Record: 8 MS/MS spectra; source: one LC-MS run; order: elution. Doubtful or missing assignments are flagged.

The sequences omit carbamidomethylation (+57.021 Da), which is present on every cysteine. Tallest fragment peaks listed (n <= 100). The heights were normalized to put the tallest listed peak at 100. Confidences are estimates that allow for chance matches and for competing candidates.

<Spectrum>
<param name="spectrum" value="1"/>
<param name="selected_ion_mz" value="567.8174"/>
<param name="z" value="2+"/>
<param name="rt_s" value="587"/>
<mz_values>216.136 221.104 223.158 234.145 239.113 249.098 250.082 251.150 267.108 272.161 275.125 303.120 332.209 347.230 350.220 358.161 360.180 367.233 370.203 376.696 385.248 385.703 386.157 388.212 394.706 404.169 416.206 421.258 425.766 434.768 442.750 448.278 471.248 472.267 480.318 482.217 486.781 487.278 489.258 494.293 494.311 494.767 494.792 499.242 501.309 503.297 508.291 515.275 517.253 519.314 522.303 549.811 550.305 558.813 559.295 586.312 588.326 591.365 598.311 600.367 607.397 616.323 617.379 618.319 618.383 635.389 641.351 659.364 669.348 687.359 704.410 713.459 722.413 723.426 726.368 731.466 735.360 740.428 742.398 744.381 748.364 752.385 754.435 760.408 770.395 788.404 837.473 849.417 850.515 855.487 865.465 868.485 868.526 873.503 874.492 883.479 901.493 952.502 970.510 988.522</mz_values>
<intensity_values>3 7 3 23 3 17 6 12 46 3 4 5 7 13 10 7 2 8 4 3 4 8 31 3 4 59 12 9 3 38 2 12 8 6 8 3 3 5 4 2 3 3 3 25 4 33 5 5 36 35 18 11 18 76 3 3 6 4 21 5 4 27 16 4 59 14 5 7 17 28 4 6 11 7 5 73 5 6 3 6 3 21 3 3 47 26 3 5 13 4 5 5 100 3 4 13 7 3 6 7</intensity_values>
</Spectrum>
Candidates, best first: unassigned
Neutral mass: 1133.620 Da

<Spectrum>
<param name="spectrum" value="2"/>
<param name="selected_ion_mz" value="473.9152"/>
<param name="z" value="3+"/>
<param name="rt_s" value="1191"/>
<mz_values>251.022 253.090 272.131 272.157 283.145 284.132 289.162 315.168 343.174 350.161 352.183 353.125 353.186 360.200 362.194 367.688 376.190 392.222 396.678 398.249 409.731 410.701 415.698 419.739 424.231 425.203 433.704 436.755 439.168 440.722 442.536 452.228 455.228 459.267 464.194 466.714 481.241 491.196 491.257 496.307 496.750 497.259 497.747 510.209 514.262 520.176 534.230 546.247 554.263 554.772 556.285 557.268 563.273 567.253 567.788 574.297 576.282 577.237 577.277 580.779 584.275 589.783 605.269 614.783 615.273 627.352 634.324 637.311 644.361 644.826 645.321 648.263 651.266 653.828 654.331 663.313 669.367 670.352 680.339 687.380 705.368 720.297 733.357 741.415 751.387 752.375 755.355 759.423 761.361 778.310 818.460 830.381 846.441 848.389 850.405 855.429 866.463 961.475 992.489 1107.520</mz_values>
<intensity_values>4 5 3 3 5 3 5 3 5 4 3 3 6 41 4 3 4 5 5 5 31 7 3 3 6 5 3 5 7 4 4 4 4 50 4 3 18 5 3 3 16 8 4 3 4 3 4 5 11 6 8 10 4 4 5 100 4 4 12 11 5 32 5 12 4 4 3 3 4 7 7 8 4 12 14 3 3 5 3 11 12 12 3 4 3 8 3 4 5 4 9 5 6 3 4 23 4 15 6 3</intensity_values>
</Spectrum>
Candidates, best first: unknown
Neutral mass: 1418.724 Da

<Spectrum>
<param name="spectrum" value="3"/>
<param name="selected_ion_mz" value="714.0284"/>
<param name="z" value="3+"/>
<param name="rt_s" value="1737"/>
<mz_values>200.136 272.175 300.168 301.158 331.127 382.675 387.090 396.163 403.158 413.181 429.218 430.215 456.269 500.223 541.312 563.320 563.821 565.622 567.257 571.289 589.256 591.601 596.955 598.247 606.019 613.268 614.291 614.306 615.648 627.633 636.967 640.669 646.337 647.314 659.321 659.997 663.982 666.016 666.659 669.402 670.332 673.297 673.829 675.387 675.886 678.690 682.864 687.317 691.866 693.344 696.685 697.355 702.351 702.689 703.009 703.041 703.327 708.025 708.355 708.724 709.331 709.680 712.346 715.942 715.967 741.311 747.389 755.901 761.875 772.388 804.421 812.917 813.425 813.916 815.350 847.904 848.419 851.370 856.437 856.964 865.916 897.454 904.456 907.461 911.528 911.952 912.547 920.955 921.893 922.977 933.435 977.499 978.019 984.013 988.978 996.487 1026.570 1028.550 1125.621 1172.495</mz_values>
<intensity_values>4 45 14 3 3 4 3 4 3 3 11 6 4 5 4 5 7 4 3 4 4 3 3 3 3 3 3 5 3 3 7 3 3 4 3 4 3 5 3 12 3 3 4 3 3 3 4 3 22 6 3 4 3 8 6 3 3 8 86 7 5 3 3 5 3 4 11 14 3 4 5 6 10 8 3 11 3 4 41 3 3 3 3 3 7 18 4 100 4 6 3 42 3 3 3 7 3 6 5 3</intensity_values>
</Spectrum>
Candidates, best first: no reliable match
Neutral mass: 2139.063 Da

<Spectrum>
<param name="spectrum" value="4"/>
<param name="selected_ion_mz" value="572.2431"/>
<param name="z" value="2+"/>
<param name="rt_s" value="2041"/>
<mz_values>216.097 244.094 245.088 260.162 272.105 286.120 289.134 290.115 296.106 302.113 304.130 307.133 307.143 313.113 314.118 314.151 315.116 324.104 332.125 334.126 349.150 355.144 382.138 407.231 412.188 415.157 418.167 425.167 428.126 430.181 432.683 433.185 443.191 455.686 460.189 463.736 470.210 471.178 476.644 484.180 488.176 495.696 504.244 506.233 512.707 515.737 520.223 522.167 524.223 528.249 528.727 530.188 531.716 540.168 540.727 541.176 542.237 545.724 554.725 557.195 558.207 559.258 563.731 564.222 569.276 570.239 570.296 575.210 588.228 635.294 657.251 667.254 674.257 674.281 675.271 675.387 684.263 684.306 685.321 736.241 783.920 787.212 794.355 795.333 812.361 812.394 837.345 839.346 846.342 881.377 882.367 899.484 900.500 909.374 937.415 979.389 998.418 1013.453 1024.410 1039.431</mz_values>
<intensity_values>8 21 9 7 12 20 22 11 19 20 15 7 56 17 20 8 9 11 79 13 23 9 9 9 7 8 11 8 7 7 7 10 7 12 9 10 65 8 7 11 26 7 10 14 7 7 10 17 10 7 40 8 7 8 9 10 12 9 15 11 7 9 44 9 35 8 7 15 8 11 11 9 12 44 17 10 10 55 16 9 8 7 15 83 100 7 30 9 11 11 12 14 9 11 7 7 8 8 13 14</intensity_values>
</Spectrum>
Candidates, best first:
  D(-18.01)FSQDVYCK, 75%
  DFS(-18.01)QDVYCK, 10%
Neutral mass: 1142.472 Da
Fragment annotation (top candidate): {"216.097": "internal-SQ", "244.094": "internal-QD", "245.088": "b2", "289.134": "y2-H2O", "290.115": "y2-NH3", "296.106": "internal-YC-CO", "304.130": "a3", "307.143": "y2", "314.118": "b3-H2O", "324.104": "internal-YC", "332.125": "b3", "460.189": "b4", "470.210": "y3", "557.195": "b5-H2O", "563.731": "precursor-NH3++", "569.276": "y4", "575.210": "b5", "657.251": "b6-NH3", "674.281": "b6", "684.306": "y5", "794.355": "y6-H2O", "795.333": "y6-NH3", "812.361": "y6", "837.345": "b7", "881.377": "y7-H2O", "882.367": "y7-NH3"}

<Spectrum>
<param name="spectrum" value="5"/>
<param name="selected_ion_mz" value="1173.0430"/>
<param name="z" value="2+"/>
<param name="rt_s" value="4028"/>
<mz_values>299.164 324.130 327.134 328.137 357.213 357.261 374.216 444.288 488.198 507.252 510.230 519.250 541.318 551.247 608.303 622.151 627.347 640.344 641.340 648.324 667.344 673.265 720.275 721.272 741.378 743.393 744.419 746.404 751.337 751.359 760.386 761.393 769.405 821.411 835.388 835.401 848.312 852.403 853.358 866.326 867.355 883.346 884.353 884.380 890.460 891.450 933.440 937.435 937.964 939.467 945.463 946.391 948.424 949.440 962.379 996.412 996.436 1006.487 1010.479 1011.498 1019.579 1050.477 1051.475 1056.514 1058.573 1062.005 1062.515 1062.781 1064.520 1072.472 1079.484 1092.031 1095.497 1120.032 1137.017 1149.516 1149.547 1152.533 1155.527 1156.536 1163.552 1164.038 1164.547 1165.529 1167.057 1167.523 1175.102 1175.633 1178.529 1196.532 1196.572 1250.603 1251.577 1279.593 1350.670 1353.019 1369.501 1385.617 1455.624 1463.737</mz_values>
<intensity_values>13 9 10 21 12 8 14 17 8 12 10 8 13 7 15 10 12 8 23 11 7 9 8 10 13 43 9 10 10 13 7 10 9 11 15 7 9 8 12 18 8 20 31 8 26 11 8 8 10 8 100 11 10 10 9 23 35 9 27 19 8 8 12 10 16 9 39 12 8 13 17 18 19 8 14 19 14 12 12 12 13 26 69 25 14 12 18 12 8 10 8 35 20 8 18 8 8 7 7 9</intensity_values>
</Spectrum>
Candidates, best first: no reliable match
Neutral mass: 2344.071 Da

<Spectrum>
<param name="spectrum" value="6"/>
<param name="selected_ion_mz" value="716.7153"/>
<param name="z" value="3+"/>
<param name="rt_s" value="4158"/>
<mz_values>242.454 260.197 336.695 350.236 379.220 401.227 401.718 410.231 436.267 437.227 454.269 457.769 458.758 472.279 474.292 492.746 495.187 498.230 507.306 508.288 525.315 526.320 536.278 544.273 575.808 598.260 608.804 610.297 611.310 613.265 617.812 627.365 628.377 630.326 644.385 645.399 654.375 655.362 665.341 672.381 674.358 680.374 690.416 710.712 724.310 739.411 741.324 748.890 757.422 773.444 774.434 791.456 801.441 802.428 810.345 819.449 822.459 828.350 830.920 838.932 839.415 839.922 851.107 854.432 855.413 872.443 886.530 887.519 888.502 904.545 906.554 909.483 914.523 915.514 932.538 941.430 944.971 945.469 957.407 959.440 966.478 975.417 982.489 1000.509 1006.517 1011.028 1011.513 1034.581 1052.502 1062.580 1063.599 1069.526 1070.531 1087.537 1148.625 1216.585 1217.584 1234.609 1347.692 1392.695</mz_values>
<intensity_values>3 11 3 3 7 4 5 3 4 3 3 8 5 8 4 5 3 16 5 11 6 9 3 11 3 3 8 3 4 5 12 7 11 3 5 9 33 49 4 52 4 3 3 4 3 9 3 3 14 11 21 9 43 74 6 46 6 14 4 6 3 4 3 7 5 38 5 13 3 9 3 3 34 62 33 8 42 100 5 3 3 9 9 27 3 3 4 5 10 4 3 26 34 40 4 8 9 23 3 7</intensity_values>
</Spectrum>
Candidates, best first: unknown
Neutral mass: 2147.124 Da

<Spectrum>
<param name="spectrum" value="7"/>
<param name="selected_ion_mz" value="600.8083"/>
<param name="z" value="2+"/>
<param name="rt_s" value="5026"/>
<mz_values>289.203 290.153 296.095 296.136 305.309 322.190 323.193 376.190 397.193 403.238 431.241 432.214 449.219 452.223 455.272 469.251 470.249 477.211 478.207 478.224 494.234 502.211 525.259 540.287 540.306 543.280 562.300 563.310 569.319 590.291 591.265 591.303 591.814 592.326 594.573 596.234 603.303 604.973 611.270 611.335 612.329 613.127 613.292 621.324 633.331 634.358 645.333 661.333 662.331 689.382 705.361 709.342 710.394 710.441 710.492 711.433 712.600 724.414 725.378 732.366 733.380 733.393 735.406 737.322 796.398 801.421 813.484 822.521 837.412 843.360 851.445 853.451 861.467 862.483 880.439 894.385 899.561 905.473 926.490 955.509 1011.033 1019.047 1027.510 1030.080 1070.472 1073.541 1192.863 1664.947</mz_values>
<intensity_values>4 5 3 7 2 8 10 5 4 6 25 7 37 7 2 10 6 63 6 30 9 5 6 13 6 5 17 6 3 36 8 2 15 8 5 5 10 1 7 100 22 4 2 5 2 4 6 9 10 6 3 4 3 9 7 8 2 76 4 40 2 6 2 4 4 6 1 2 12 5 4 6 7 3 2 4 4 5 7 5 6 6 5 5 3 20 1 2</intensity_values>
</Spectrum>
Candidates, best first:
  (-18.01)-ELDHLAAFFR, 60%
Neutral mass: 1199.602 Da
Fragment annotation: {"322.190": "y2", "431.241": "y7++", "452.223": "y3-NH3", "469.251": "y3", "477.211": "b4", "540.287": "y4", "562.300": "a5", "590.291": "b5", "591.814": "precursor-H2O++", "611.335": "y5", "633.331": "a6", "661.333": "b6", "724.414": "y6", "732.366": "b7", "861.467": "y7"}

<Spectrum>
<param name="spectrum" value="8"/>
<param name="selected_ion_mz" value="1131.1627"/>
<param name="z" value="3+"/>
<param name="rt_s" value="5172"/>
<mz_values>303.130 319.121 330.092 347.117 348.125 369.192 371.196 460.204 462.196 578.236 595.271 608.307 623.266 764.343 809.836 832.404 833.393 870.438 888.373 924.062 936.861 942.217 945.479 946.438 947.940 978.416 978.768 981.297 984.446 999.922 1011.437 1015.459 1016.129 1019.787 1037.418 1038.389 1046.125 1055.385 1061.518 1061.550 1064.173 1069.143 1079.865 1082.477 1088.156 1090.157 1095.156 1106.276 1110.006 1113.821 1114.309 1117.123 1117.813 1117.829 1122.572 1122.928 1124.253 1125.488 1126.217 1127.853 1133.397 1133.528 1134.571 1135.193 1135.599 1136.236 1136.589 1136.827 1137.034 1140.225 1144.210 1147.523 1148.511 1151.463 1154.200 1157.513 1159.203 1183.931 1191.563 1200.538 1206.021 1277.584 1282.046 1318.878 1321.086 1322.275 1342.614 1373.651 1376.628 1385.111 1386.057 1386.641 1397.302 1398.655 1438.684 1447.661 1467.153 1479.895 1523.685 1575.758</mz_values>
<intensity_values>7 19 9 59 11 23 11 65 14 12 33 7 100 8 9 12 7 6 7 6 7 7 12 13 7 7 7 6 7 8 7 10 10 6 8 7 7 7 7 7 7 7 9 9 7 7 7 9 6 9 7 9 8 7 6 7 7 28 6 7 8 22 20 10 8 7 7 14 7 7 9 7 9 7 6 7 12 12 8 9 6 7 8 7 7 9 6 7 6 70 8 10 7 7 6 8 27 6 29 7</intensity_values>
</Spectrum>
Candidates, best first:
  WCIYPTYDYTHCLNDSIEN(+0.98)ISHSLCTK, 50%
  WCIYPTYDYTHCLN(+0.98)DSIENISHSLCTK, 35%
Neutral mass: 3390.466 Da
Fragment annotation (top candidate): {"319.121": "a2", "347.117": "b2", "460.204": "b3", "595.271": "y10++", "608.307": "y5", "623.266": "b4", "832.404": "y7", "945.479": "y8", "946.438": "y16++", "984.446": "b7", "1069.143": "y26+++", "1125.488": "precursor-NH3+++", "1385.111": "y23++"}

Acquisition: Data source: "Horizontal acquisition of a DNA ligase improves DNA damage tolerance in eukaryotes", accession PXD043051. Sample origin: Adineta vaga. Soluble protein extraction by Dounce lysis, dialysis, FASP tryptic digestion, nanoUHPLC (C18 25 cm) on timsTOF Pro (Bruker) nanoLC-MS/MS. Conditions of this sample: material: whole animal soluble protein extract. Enzyme used for proteolysis: trypsin. MS/MS acquired on timsTOF Pro.